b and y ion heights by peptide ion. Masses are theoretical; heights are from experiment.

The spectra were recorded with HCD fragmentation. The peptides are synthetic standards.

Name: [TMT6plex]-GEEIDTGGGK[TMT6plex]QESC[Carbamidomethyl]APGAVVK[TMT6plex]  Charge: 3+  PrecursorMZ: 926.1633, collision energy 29
376.276: 62 [y1+]
416.234: 12 [b2+]
475.344: 38 [y2+]
545.277: 25 [b3+]
574.413: 12 [y3+]
658.361: 12 [b4+]
701.883: 12 [b10++]
765.912: 12 [b11++]
773.388: 75 [b5+]
799.524: 100 [y6+]
830.433: 38 [b12++]
870.561: 25 [y7+]
873.949: 12 [b13++]
874.436: 25 [b6+]
952.027: 12 [y15++]
953.964: 38 [b14++]
989.483: 62 [b15++]
1002.551: 62 [y16++]
1060.065: 12 [y17++]
1102.039: 25 [b18++]
1117.624: 25 [y9+]
1151.573: 25 [b19++]
1201.107: 12 [b20++]

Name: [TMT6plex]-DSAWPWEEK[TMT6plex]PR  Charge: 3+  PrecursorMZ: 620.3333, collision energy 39
175.119: 19 [y1+]
272.172: 28 [y2+]
315.218: 18 [y3++]
345.197: 24 [b1+]
379.740: 22 [y4++]
432.229: 28 [b2+]
444.261: 4 [y5++]
503.266: 100 [b3+]
537.301: 4 [y6++]
585.827: 50 [y7++]
629.430: 9 [y3+]
678.867: 9 [y8++]
689.346: 72 [b4+]
714.385: 3 [y9++]
757.901: 11 [y10++]
758.472: 8 [y4+]
786.398: 2 [b5+]
794.414: 6 [b9++]
842.940: 6 [b10++]
887.515: 12 [y5+]
972.478: 3 [b6+]
1073.594: 10 [y6+]
1101.520: 3 [b7+]
1170.647: 29 [y7+]
1230.563: 2 [b8+]
1356.726: 2 [y8+]

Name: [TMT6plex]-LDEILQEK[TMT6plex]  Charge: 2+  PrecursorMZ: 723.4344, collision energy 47
343.254: 26 [b1+]
376.276: 44 [y1+]
458.281: 100 [b2+]
505.318: 17 [y2+]
587.324: 96 [b3+]
633.377: 12 [y3+]
700.408: 32 [b4+]
746.461: 9 [y4+]
813.492: 11 [b5+]
859.545: 3 [y5+]
941.551: 4 [b6+]
988.588: 2 [y6+]

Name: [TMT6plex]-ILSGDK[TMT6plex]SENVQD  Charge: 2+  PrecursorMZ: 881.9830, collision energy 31
262.103: 7 [y2+]
343.254: 41 [b1+]
456.338: 25 [b2+]
475.215: 1 [y4+]
536.842: 9 [b6++]
543.370: 13 [b3+]
580.358: 8 [b7++]
600.392: 2 [b4+]
644.879: 31 [b8++]
701.901: 86 [b9++]
715.419: 42 [b5+]
751.435: 82 [b10++]
815.464: 100 [b11++]
1048.547: 28 [y7+]
1072.677: 2 [b6+]
1220.596: 9 [y9+]
1307.628: 15 [y10+]
1402.794: 4 [b9+]
1420.712: 21 [y11+]
1501.863: 3 [b10+]

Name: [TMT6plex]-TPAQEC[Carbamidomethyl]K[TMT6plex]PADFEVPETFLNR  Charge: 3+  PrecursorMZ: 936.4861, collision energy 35
175.119: 38 [y1+]
289.162: 7 [y2+]
331.218: 100 [b1+]
402.246: 8 [y3+]
438.732: 3 [y7++]
499.308: 11 [b3+]
549.314: 11 [y4+]
627.366: 13 [b4+]
637.352: 35 [b7++]
650.362: 35 [y5+]
685.879: 4 [b8++]
721.397: 11 [b9++]
756.409: 19 [b5+]
778.911: 59 [b10++]
779.405: 42 [y6+]
852.445: 11 [b11++]
876.457: 94 [y7+]
916.966: 52 [b12++]
946.509: 9 [y14++]
966.500: 31 [b13++]
975.526: 41 [y8+]
1026.525: 12 [y15++]
1079.548: 4 [b15++]
1091.046: 5 [y16++]
1104.568: 17 [y9+]
1190.594: 4 [y18++]
1239.120: 37 [y19++]
1251.637: 94 [y10+]
1273.698: 5 [b7+]
1317.170: 7 [b19++]
1366.664: 17 [y11+]
1437.701: 10 [y12+]
1534.754: 71 [y13+]